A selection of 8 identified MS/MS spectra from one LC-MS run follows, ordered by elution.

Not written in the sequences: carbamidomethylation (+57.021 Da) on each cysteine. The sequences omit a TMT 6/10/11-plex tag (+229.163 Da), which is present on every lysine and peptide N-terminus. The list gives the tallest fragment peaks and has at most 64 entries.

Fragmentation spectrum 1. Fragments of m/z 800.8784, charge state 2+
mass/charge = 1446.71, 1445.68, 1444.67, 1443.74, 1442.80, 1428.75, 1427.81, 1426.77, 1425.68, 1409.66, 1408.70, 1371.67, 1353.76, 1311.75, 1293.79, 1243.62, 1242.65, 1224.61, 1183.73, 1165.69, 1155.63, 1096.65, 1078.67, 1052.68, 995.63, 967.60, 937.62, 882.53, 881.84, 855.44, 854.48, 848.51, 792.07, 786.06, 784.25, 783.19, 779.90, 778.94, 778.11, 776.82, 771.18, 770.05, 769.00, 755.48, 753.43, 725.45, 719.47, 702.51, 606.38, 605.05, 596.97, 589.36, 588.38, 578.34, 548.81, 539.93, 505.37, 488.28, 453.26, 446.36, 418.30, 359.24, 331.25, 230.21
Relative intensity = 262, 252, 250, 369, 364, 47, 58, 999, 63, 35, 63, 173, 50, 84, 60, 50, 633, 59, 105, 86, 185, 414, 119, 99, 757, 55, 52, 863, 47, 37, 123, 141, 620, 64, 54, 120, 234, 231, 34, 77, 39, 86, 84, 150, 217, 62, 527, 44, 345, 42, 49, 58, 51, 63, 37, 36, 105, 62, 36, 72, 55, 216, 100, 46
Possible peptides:
  ESCFELTSQDR	99%
Modifications: only the fixed ones
Cleavages seen: 9 of 10
Protein's organism: Homo sapiens
Observed mass: 1599.742 Da
Interpreted peaks: y3+ = 418.30 | y4+ = 505.37 | y6+ = 719.47 | y7+ = 848.51 | y8+ = 995.63 | y9+ = 1155.63 | y10+ = 1242.65 | b1+ = 359.24 | b2+ = 446.36 | b4+ = 753.43 | b5+ = 882.53 | b7+ = 1096.65 | b8+ = 1183.73 | b9+ = 1311.75 | b10+ = 1426.77 | y4-NH3+ = 488.28 | y6-NH3+ = 702.51 | y10-H2O+ = 1224.61 | b7-H2O+ = 1078.67 | b8-H2O+ = 1165.69 | b9-H2O+ = 1293.79 | b10-H2O+ = 1408.70 | a1+ = 331.25 | a4+ = 725.45 | a5+ = 854.48 | a6+ = 967.60 | y5+ or b3+ = 606.38 | parent-H2O++ = 792.07 | y10+ isotope = 1243.62 | b10+ isotope = 1427.81

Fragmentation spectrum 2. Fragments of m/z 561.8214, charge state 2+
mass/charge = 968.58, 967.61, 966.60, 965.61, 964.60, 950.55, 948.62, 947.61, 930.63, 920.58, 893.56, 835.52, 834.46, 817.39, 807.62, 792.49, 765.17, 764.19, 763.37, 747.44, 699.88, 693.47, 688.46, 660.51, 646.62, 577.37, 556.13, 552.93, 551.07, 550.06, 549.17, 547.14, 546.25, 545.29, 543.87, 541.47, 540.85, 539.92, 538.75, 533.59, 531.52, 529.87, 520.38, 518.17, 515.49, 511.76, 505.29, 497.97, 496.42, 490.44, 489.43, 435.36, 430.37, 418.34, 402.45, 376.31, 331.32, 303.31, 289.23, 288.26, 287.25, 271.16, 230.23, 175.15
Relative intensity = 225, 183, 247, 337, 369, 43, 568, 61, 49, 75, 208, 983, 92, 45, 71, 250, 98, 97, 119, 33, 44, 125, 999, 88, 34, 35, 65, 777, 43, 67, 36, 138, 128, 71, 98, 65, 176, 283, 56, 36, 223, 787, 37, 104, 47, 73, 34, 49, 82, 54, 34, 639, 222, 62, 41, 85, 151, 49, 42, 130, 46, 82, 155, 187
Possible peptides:
  TVEEFLR	90%
Modifications: only the fixed ones
Cleavages seen: 5 of 6
Protein's organism: Homo sapiens
Observed mass: 1121.628 Da
Interpreted peaks: y1+ = 175.15 | y2+ = 288.26 | y3+ = 435.36 | y5+ = 693.47 | y6+ = 792.49 | b1+ = 331.32 | b2+ = 430.37 | b4+ = 688.46 | b5+ = 835.52 | b6+ = 948.62 | y2-NH3+ = 271.16 | y3-NH3+ = 418.34 | b3-H2O+ = 541.47 | b6-H2O+ = 930.63 | a1+ = 303.31 | a2+ = 402.45 | a3+ = 531.52 | a5+ = 807.62 | a6+ = 920.58 | parent-H2O++ = 552.93

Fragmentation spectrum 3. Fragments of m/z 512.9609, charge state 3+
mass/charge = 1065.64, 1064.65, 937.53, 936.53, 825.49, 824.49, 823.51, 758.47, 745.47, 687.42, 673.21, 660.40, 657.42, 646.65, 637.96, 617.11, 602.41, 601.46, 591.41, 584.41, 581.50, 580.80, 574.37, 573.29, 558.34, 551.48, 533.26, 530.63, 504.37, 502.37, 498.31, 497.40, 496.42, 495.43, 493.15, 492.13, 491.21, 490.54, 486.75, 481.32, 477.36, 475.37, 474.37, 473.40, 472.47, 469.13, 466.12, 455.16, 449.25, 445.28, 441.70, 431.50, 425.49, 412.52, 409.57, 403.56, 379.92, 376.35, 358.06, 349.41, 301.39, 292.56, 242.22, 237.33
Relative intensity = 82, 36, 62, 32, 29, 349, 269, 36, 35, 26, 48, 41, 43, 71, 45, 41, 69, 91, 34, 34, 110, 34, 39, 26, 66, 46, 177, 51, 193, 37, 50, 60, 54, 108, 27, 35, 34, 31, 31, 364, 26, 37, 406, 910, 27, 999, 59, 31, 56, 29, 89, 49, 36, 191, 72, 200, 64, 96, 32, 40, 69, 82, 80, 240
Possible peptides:
  DVESYLQPK	99%
Modifications: only the fixed ones
Cleavages seen: 6 of 8
Protein's organism: Homo sapiens
Observed mass: 1535.861 Da
Interpreted peaks: y1+ = 376.35 | y2+ = 473.40 | y2++ = 237.33 | y3+ = 601.46 | b3+ = 573.29 | b4+ = 660.40 | b5+ = 823.51 | b5++ = 412.52 | b6+ = 936.53 | b6++ = 469.13 | b7+ = 1064.65 | b7++ = 533.26 | b8++ = 581.50 | b5-H2O++ = 403.56

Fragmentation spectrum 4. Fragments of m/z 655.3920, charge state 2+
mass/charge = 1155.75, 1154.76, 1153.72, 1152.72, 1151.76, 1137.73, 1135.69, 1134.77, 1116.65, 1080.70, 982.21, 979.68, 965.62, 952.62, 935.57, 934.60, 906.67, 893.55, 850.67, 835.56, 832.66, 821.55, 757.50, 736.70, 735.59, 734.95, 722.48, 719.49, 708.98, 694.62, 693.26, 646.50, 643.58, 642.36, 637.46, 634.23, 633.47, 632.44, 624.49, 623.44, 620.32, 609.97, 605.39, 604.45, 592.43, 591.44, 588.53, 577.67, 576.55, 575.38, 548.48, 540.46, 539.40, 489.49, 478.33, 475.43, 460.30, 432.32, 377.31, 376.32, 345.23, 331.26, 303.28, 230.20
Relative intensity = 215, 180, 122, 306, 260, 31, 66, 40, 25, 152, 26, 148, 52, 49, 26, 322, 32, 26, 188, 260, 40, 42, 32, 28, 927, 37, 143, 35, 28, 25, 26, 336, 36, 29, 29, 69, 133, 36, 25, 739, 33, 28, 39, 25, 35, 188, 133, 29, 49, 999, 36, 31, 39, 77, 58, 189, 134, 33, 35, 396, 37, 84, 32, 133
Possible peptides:
  TEDFLVK	99%
Modifications: only the fixed ones
Cleavages seen: 6 of 6
Protein's organism: Homo sapiens
Observed mass: 1308.769 Da
Interpreted peaks: y1+ = 376.32 | y2+ = 475.43 | y3+ = 588.53 | y4+ = 735.59 | y5+ = 850.67 | y6+ = 979.68 | b1+ = 331.26 | b2+ = 460.30 | b3+ = 575.38 | b4+ = 722.48 | b5+ = 835.56 | b6+ = 934.60 | y5-H2O+ = 832.66 | a1+ = 303.28 | a2+ = 432.32 | parent-H2O++ = 646.50 | y1+ isotope = 377.31 | b3+ isotope = 576.55 | y4+ isotope = 736.70 | b6+ isotope = 935.57

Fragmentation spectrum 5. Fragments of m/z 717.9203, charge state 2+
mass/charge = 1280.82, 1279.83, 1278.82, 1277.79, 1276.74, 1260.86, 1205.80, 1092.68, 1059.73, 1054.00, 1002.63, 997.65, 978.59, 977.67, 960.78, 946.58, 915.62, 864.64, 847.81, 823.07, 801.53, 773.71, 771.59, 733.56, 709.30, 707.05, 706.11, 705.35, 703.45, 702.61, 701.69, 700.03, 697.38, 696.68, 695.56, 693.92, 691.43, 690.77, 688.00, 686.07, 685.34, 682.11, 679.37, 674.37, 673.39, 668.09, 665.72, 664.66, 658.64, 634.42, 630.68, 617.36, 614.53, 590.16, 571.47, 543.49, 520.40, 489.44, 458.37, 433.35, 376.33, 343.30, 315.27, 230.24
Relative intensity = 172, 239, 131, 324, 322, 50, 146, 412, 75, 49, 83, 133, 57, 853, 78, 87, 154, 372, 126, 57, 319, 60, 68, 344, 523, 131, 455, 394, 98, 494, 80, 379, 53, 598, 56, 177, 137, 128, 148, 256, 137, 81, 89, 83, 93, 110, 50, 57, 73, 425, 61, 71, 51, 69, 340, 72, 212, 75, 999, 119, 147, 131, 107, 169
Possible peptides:
  IDLMVNSGK	99%
Modifications: only the fixed ones
Cleavages seen: 8 of 8
Protein's organism: Homo sapiens
Observed mass: 1433.826 Da
Interpreted peaks: y1+ = 376.33 | y2+ = 433.35 | y3+ = 520.40 | y4+ = 634.42 | y5+ = 733.56 | y6+ = 864.64 | y7+ = 977.67 | y7++ = 489.44 | y8+ = 1092.68 | b1+ = 343.30 | b2+ = 458.37 | b3+ = 571.47 | b4+ = 702.61 | b5+ = 801.53 | b6+ = 915.62 | b7+ = 1002.63 | b8+ = 1059.73 | y4-NH3+ = 617.36 | a1+ = 315.27 | a3+ = 543.49 | parent-H2O++ = 709.30 | b4+ isotope = 703.45 | y7+ isotope = 978.59

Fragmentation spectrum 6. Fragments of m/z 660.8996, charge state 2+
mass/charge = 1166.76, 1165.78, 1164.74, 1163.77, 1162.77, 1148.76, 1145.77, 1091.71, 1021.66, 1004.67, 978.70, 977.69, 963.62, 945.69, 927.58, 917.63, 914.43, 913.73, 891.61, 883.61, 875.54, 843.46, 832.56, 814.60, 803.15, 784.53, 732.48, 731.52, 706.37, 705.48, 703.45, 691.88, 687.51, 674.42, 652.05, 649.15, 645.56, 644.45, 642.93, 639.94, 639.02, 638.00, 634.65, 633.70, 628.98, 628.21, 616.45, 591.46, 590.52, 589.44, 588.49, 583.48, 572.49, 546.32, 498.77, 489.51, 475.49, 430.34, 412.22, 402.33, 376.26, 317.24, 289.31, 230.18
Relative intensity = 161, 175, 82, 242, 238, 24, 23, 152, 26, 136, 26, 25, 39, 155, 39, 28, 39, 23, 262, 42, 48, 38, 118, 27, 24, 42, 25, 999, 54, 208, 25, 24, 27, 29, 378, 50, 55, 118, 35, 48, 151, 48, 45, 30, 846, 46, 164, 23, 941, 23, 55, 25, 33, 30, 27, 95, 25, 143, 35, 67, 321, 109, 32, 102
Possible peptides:
  SLWDTIK	99%
Modifications: only the fixed ones
Cleavages seen: 6 of 6
Protein's organism: Homo sapiens
Observed mass: 1319.785 Da
Interpreted peaks: y1+ = 376.26 | y2+ = 489.51 | y3+ = 590.52 | y4+ = 705.48 | y5+ = 891.61 | y6+ = 1004.67 | b1+ = 317.24 | b2+ = 430.34 | b3+ = 616.45 | b4+ = 731.52 | b5+ = 832.56 | b6+ = 945.69 | y3-H2O+ = 572.49 | y4-H2O+ = 687.51 | b5-H2O+ = 814.60 | b6-H2O+ = 927.58 | a1+ = 289.31 | a2+ = 402.33 | a3+ = 588.49 | a4+ = 703.45 | a6+ = 917.63 | parent-H2O++ = 652.05 | y3+ isotope = 591.46 | y4+ isotope = 706.37 | b4+ isotope = 732.48

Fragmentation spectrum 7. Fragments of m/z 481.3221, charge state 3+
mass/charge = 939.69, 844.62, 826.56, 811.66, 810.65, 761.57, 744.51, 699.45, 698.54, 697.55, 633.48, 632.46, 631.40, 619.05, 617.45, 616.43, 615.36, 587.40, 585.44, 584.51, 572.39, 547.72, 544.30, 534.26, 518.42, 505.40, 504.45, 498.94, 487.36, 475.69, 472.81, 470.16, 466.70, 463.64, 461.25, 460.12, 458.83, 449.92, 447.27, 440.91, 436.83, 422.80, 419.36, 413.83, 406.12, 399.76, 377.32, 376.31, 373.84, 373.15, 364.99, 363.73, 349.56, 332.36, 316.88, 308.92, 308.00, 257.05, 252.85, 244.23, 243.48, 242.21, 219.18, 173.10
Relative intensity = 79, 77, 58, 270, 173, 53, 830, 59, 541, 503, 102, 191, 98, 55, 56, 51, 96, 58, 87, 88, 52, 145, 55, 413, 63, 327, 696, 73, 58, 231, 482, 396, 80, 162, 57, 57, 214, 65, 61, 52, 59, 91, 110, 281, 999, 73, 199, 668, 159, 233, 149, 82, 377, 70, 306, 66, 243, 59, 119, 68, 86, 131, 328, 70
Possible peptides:
  LQLLLQQK	99%
Modifications: only the fixed ones
Cleavages seen: 5 of 7
Protein's organism: Homo sapiens
Observed mass: 1440.944 Da
Interpreted peaks: y1+ = 376.31 | y2+ = 504.45 | y2++ = 252.85 | y3+ = 632.46 | y3++ = 316.88 | y4++ = 373.15 | b3+ = 584.51 | b4+ = 697.55 | b4++ = 349.56 | b5+ = 810.65 | b5++ = 406.12 | b6++ = 470.16 | b7++ = 534.26 | y2-NH3+ = 487.36 | y3-NH3+ = 615.36 | parent-H2O+++ = 475.69 | y1+ isotope = 377.32 | y3-NH3+ isotope = 616.43 | y3+ isotope = 633.48

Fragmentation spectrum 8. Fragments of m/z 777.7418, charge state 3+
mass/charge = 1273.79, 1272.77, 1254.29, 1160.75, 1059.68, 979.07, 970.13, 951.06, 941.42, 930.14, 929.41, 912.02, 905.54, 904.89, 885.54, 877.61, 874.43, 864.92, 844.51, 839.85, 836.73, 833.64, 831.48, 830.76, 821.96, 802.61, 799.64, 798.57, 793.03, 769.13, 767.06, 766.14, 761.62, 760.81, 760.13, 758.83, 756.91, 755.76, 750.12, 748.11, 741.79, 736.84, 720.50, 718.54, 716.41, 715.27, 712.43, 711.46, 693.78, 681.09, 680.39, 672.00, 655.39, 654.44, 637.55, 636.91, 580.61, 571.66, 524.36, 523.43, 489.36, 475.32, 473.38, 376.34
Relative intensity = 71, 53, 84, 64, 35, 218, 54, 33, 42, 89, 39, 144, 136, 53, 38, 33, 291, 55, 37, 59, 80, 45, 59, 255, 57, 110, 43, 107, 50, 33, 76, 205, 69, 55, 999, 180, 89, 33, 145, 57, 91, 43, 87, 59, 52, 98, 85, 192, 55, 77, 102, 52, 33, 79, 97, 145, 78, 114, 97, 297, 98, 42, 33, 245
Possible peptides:
  MLENQNSLLSSSSGMFK	99%
Modifications: only the fixed ones
Cleavages seen: 10 of 16
Protein's organism: Homo sapiens
Observed mass: 2330.204 Da
Interpreted peaks: y1+ = 376.34 | y2+ = 523.43 | y3+ = 654.44 | y4+ = 711.46 | y5+ = 798.57 | y6+ = 885.54 | y8+ = 1059.68 | y14++ = 864.92 | b8++ = 580.61 | b9+ = 1272.77 | b9++ = 636.91 | b10++ = 680.39 | b14-H2O++ = 830.76 | y2+ isotope = 524.36 | y3+ isotope = 655.39 | y4+ isotope = 712.43 | y5+ isotope = 799.64

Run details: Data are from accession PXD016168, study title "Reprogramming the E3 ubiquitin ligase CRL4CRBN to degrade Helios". The specimen is from Homo sapiens. Sample details: run type: fraction series; strain: Jurkat; material: cells; health: T-cell acute lymphoblastic leukemia cell line; time: 4 hours; tmt channels: vehicle (DMSO) x3, ALV1 1 µM, ALV2 1 µM; fraction: 18. For digestion, trypsin was used. Precursors were fragmented using CID; instrument: Orbitrap Fusion Lumos. Fragments were measured at unit resolution, so match them within 0.5 m/z.